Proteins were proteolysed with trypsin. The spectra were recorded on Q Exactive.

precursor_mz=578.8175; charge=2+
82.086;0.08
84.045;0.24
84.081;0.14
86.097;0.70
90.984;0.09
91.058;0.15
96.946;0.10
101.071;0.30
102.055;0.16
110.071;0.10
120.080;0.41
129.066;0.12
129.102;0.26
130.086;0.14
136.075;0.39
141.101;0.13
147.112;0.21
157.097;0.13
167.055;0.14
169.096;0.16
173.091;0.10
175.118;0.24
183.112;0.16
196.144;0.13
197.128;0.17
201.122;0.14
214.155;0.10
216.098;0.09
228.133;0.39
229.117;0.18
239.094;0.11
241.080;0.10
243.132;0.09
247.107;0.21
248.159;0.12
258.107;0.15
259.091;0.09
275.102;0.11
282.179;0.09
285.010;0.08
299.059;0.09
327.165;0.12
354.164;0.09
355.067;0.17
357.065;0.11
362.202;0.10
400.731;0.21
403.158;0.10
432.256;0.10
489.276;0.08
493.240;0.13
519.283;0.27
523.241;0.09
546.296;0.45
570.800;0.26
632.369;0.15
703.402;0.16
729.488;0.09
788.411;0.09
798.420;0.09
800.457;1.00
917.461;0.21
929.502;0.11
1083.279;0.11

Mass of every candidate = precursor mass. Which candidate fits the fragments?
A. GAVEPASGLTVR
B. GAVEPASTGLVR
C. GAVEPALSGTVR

C, peptide GAVEPALSGTVR.

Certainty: secure
Annotation:
ion	m/z
y8	800.457
L/I immonium	86.097
b3	228.133
a2	101.071
y5	519.283
E-H2O immonium	84.045
y1	175.118
y8++	400.731
E immonium	102.055
y7	703.402
y6	632.369
b2	129.066
y9	929.502
y4	432.256
int PAL	282.179